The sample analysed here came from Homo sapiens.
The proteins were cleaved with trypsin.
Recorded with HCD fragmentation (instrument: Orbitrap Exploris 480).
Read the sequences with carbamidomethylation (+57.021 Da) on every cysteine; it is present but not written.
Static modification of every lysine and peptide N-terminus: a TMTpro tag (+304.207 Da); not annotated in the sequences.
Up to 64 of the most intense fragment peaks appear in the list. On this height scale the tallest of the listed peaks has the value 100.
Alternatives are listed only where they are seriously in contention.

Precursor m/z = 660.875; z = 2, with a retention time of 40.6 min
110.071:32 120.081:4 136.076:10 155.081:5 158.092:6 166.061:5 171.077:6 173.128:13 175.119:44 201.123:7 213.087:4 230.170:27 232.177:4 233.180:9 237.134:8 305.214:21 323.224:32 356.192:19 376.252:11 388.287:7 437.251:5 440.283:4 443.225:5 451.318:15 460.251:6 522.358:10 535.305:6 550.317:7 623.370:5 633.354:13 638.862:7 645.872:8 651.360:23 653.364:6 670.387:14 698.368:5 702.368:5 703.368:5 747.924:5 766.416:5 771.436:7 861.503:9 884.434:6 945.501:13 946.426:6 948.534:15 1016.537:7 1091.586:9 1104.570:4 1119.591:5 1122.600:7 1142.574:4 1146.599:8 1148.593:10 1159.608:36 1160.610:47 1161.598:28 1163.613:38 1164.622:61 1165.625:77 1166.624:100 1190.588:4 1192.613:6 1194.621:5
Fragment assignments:
y1 175.12
y4 460.25
y6 670.39
y7 771.44
y9 945.50
b1 376.25
b3 550.32
b4 651.36
b6 861.50
b7 948.53
y1-NH3 158.09
y3-NH3 356.19
y4-NH3 443.23
y6-NH3 653.36
b4-H2O 633.35
a4 623.37
intact tag 305.21
Best candidate: ASSTPLSPTR (0.99)
PTMs: only the fixed ones; Organism: Homo sapiens; Measured neutral mass: 1319.735 Da; Stretches of unproven order: P5-L6, P8-T9